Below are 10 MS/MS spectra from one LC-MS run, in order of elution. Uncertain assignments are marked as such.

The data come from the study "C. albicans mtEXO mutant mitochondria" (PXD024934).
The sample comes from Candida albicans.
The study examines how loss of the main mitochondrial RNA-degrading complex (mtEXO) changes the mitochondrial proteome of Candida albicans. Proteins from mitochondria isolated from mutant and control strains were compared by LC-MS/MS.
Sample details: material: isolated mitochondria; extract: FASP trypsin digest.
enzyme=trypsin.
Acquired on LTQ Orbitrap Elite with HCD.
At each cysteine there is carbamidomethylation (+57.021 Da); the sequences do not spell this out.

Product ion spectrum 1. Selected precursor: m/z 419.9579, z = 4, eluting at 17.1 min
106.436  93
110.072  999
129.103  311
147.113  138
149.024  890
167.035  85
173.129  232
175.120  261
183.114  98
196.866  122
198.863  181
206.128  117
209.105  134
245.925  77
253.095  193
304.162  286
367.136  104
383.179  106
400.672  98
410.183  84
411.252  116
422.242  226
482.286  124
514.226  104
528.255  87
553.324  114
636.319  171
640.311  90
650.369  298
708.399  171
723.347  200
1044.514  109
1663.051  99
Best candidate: IDHASHHNDPAAHVR 90%
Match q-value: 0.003
Organism: Candida albicans
Explained peaks: 110.07 -> H immonium, 175.12 -> y1, 206.13 -> y3++, 367.14 -> int. HND, 411.25 -> y3, 482.29 -> y4, 514.23 -> b9++, 553.32 -> y5, 650.37 -> y6

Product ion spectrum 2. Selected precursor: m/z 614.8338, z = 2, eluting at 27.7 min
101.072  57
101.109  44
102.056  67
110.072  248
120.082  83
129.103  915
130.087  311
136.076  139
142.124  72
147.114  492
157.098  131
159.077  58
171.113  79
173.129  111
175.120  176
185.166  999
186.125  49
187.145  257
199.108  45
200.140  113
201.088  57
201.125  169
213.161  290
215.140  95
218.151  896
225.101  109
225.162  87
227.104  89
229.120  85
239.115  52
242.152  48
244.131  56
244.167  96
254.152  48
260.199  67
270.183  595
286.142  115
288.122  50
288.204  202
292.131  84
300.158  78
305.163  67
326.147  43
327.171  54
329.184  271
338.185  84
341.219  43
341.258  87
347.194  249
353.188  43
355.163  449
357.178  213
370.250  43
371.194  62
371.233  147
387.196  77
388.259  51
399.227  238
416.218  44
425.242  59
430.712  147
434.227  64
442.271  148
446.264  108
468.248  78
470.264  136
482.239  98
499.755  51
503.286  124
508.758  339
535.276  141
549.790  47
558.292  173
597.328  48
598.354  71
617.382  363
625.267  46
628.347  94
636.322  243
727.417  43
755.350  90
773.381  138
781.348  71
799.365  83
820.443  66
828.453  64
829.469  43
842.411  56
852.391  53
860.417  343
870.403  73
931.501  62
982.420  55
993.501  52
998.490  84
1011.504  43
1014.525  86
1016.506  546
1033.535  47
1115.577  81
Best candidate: ITGETVSSGHIK 90%
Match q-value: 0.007
Organism: Candida albicans
Explained peaks: 101.11 -> K immonium, 102.06 -> E immonium, 110.07 -> H immonium, 129.10 -> y1-H2O, 130.09 -> y1-NH3, 147.11 -> y1, 187.15 -> a2, 215.14 -> b2, 244.17 -> a3, 254.15 -> b3-H2O, 260.20 -> y2, 558.29 -> y11++, 628.35 -> y6, 727.42 -> y7, 1014.53 -> y10, 1115.58 -> y11

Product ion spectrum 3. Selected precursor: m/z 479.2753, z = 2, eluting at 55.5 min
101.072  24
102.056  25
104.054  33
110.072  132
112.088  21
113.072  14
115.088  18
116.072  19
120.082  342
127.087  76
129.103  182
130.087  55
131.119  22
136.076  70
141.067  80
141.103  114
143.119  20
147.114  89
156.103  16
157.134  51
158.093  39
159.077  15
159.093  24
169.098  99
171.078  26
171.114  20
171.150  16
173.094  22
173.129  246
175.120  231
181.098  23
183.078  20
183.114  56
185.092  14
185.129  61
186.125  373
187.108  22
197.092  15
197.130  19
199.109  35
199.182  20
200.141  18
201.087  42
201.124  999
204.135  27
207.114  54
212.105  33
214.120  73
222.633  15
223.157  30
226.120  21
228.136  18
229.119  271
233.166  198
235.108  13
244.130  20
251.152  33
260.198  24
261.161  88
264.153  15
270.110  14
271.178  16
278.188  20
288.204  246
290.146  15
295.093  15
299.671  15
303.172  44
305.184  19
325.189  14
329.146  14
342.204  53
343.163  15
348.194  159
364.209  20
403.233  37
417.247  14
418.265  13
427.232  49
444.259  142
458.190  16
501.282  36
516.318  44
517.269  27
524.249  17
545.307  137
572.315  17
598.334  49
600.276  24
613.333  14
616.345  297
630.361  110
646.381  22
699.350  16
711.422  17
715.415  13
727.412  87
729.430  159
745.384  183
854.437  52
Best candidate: DLLATPTAR 85%; or none of these 15%
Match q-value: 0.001
Organism: Candida albicans
Explained peaks: 112.09 -> R-NH3 immonium, 158.09 -> y1-NH3, 175.12 -> y1, 201.12 -> a2, 214.12 -> y4-NH3++, 222.63 -> y4++, 229.12 -> b2, 264.15 -> y5-H2O++, 299.67 -> y6-H2O++, 342.20 -> b3, 427.23 -> y4-NH3, 444.26 -> y4, 545.31 -> y5, 598.33 -> y6-H2O, 616.35 -> y6, 711.42 -> y7-H2O, 729.43 -> y7

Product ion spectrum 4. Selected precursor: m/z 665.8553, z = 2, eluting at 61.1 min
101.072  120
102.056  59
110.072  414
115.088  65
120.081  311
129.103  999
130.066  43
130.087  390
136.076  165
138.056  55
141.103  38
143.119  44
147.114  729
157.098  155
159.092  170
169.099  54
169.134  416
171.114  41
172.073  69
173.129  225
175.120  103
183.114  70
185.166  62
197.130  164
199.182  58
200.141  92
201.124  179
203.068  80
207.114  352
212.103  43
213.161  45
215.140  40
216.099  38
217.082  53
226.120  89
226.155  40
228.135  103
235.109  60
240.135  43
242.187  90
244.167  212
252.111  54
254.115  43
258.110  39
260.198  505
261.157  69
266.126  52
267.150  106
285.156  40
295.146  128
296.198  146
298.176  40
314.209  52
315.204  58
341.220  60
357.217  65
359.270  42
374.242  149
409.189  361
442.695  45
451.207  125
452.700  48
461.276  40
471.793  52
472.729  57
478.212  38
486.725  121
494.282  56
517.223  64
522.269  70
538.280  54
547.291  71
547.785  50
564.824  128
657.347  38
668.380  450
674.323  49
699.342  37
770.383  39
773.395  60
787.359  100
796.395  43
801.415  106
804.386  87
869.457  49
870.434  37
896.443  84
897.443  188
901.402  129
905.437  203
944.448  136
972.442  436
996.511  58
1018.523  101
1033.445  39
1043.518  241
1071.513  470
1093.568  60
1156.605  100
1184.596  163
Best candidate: unassigned

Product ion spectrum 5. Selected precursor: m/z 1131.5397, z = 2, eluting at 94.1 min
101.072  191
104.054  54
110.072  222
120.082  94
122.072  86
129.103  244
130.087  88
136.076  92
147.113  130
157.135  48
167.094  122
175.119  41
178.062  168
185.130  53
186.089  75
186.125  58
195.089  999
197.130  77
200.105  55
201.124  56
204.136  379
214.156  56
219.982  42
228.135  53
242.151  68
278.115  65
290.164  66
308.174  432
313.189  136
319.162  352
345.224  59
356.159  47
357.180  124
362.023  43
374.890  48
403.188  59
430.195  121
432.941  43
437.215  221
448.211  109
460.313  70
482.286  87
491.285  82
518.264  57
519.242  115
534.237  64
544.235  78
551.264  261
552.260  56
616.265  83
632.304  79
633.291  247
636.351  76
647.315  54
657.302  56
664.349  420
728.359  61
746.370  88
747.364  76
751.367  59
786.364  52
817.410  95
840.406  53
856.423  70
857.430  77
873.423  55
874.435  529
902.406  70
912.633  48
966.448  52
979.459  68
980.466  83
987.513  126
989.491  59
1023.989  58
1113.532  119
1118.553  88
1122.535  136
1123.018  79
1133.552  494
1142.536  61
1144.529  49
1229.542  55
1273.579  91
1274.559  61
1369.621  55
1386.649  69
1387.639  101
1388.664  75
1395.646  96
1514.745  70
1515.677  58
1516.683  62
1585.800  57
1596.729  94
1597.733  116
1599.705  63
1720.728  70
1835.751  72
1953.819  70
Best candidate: NAFYAMINYGKNEIDEDVR 25%; or GGAKNGSSSGGRPNGDTSNGNGKGK with an M+1 precursor 20%; or none of these 55%
More than one sequence is compatible with the scan.
Explained peaks for the first candidate: 104.05 -> M immonium, 120.08 -> F immonium, 136.08 -> Y immonium, 175.12 -> y1, 186.09 -> b2, 518.26 -> y4, 616.27 -> y5-NH3, 633.29 -> y5, 728.36 -> y6-H2O, 746.37 -> y6, 1122.54 -> p-H2O++, 1123.02 -> p-NH3++, 1273.58 -> b11, 1369.62 -> b12-H2O, 1387.64 -> b12, 1516.68 -> b13

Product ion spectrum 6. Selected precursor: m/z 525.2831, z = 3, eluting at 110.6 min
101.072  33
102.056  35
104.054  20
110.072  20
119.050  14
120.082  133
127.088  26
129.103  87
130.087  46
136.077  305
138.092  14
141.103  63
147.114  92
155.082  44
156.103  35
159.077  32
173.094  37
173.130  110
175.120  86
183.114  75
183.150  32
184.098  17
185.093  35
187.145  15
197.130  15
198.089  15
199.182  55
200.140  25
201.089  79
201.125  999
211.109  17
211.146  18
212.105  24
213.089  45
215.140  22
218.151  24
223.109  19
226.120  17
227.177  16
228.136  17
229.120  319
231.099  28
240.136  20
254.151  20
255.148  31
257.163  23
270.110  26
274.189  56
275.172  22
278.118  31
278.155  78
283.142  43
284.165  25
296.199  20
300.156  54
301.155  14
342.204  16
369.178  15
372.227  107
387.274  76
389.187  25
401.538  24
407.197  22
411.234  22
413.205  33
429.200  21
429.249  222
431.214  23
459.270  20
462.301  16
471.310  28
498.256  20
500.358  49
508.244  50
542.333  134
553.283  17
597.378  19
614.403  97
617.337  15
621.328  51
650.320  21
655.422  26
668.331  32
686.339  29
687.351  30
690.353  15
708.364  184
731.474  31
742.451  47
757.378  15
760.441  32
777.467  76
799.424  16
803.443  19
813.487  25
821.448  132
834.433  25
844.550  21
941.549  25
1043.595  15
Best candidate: unassigned
Part of the spectrum fits: DLAEVTGAASLIGPGAK [z=3] - 147.11 -> y1, 218.15 -> y2, 229.12 -> b2, 275.17 -> y3, 300.16 -> b3, 372.23 -> y4, 429.20 -> b4, 429.25 -> y5, 542.33 -> y6, 686.34 -> b7, 757.38 -> b8, 813.49 -> y9

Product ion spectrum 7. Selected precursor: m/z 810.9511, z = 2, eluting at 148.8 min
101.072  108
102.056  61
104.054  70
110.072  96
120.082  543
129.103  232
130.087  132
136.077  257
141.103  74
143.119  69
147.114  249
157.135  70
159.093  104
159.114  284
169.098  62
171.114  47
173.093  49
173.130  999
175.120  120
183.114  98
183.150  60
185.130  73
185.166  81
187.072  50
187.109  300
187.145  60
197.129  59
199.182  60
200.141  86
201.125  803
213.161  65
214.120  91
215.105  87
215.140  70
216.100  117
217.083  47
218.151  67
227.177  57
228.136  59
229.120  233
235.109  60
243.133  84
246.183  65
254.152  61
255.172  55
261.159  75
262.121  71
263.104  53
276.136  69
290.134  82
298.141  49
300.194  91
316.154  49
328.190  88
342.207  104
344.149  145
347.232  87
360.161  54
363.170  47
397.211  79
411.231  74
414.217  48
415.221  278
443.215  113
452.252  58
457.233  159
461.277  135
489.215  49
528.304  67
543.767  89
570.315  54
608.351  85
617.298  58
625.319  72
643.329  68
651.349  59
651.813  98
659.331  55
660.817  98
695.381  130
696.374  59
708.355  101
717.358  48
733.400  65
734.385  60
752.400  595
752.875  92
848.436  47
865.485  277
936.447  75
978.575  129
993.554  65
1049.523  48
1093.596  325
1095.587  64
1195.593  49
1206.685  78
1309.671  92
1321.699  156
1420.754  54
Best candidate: SIVDIDLLGSFNTVK 65%; or SVIDIDLLGSFNTVK 35%
More than one sequence is compatible with the scan.
Explained peaks for the first candidate: 120.08 -> F immonium, 129.10 -> y1-H2O, 130.09 -> y1-NH3, 143.12 -> int. LG-CO, 147.11 -> y1, 171.11 -> int. LG, 173.13 -> a2, 183.11 -> b2-H2O, 185.17 -> int. IV-CO, 187.11 -> int. VD-CO, 199.18 -> int. LL-CO, 201.13 -> b2, 213.16 -> int. IV, 215.11 -> int. VD, 216.10 -> int. NT, 227.18 -> int. LL, 229.12 -> int. DI, 235.11 -> int. SF, 246.18 -> y2, 262.12 -> int. FN, 300.19 -> b3, 328.19 -> int. IVD, 342.21 -> int. IDL, 344.15 -> int. DID, 347.23 -> y3, 363.17 -> int. FNT, 397.21 -> b4-H2O, 415.22 -> b4, 443.22 -> int. VDID, 457.23 -> int. DIDL, 461.28 -> y4, 528.30 -> b5, 608.35 -> y5, 625.32 -> b6-H2O, 643.33 -> b6, 695.38 -> y6, 734.39 -> y7-H2O, 752.40 -> y7, 865.49 -> y8, 978.58 -> y9, 1093.60 -> y10, 1206.69 -> y11, 1321.70 -> y12

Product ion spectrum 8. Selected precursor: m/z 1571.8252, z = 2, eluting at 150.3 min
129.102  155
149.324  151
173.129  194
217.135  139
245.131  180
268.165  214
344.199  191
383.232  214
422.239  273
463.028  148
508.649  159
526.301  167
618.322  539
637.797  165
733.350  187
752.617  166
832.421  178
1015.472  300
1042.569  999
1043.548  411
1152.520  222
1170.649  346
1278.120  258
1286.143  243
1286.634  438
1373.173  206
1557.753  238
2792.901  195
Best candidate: unidentified

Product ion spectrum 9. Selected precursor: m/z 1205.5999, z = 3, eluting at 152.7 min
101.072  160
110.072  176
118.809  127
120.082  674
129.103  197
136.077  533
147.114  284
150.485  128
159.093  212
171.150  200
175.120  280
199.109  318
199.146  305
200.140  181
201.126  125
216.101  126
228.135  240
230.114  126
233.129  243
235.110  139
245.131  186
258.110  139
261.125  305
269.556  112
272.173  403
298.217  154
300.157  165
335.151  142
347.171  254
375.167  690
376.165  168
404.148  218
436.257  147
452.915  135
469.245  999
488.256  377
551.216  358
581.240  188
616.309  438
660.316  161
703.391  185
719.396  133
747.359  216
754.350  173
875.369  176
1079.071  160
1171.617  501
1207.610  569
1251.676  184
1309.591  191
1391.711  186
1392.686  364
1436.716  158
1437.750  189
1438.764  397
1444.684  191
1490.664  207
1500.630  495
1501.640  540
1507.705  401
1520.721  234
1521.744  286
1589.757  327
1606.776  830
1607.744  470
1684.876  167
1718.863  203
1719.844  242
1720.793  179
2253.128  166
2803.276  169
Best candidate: no peptide assigned

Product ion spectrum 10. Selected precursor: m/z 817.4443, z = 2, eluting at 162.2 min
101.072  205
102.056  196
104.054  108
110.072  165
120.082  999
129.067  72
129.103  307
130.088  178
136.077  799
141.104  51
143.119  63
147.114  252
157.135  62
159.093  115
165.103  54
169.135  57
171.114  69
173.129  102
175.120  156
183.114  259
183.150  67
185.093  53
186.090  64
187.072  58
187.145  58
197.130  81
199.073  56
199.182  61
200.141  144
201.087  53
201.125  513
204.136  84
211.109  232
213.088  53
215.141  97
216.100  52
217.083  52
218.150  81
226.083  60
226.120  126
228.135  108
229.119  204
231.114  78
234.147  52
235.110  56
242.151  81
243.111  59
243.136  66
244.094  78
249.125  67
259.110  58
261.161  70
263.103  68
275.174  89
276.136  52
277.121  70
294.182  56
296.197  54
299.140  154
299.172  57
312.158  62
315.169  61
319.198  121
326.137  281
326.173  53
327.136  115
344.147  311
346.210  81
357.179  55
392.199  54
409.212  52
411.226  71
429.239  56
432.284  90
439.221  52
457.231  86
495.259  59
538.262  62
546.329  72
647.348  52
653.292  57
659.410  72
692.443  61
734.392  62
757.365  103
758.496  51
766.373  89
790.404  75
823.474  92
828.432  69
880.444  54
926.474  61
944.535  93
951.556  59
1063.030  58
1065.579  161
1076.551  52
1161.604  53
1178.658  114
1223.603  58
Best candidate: no confident match